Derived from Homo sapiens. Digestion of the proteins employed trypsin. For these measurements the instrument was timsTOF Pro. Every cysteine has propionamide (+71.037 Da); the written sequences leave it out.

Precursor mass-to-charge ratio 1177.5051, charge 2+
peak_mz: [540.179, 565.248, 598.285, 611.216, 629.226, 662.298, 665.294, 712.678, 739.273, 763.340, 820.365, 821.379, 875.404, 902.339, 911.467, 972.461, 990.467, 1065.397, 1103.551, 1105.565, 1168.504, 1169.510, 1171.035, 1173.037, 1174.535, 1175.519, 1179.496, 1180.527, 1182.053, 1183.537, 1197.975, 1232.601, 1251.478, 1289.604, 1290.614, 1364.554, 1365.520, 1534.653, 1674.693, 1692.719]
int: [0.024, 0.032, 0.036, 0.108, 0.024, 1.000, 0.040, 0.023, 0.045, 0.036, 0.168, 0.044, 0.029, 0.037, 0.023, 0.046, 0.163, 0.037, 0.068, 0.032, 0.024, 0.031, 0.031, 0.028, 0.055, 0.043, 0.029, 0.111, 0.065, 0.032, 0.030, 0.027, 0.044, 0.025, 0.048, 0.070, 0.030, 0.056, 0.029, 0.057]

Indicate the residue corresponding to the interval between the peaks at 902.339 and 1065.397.
Difference 163.058, in line with tyrosine (Y) (residue mass 163.063).

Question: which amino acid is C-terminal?
F, phenylalanine.

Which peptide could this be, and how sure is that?
NYM[+15.9949]DAQYYGEIGIGTPPQCF (confidence 99%)

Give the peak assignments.
y5 (662.298); y7 (820.365); y9 (990.467); b5 (611.216); b11 (1364.554); y10 (1103.551); b15 (1692.719); b13 (1534.653); y9-H2O (972.461); b6 (739.273); b10 (1251.478); b8 (1065.397); b7 (902.339); y6 (763.340); y4 (565.248); b15-H2O (1674.693); y11 (1232.601); y12 (1289.604); parent-H2O^2+ (1168.504); b4 (540.179)